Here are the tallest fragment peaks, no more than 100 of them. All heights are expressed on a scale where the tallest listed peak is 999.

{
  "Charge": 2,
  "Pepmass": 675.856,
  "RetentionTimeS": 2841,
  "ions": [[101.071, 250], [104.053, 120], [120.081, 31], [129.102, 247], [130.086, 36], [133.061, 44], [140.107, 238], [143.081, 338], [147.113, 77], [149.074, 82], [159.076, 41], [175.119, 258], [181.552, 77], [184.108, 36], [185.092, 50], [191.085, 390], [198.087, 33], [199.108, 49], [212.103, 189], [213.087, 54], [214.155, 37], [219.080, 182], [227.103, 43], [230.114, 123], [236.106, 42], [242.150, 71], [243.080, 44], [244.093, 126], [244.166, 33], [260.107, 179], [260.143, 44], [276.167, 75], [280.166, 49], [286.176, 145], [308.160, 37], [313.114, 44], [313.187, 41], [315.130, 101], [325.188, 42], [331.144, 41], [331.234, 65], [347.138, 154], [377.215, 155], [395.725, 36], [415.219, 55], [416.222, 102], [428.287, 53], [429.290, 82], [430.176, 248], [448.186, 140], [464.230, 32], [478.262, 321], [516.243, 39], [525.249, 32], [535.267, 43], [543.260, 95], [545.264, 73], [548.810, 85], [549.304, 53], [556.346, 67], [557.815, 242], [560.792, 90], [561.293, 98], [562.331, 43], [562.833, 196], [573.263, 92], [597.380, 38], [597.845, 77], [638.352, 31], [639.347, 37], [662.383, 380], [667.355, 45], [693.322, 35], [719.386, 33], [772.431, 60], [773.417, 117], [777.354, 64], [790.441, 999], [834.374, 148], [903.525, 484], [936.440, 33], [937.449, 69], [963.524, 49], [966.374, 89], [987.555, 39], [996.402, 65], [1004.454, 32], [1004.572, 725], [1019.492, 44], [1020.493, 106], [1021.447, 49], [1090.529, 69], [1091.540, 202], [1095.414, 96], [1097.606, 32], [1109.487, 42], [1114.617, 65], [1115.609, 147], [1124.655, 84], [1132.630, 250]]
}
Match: SMQTIQK(+56.03)TTTR (prob. 90%)
Mods: propionylation on K7 | Molecular formula: C55H99N17O20S | Intensity explained: 58% | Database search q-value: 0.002 | Protein: Keratin, type I cytoskeletal 18 (KRT18, P05783) | Protein's organism: Homo sapiens | Order not fixed by the main ion series: S1-M2
Annotated peaks:
m/z 175.119: y1
m/z 276.167: y2
m/z 377.215: y3
m/z 478.262: y4
m/z 662.383: y5
m/z 790.441: y6
m/z 395.725: y6(2+)
m/z 903.525: y7
m/z 1004.572: y8
m/z 1132.630: y9
m/z 219.080: b2
m/z 347.138: b3
m/z 448.186: b4
m/z 772.431: y6-H2O
m/z 773.417: y6-NH3
m/z 987.555: y8-NH3
m/z 1114.617: y9-H2O
m/z 1115.609: y9-NH3
m/z 557.815: y9-H2O(2+)
m/z 430.176: b4-H2O
m/z 543.260: b5-H2O
m/z 191.085: a2
m/z 212.103: QT-H2O internal
m/z 214.155: IQ-CO internal
m/z 230.114: QT internal
m/z 242.150: IQ internal
m/z 260.107: MQ internal
m/z 286.176: K(+56.03)T internal
m/z 313.187: QK(+56.03) internal
m/z 101.071: imm Q
m/z 104.053: imm M

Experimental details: The study covers Escherichia coli and Homo sapiens. Recorded for this sample: strain: A549; material: cells; treatment: 4% formaldehyde fixation; dose: 1 mM labeling reagent; time: 30 min labeling; medium: Ham's F-12K with 10% FBS. For digestion, trypsin was used. The mass spectrometer used was Orbitrap Eclipse, with HCD as the fragmentation method.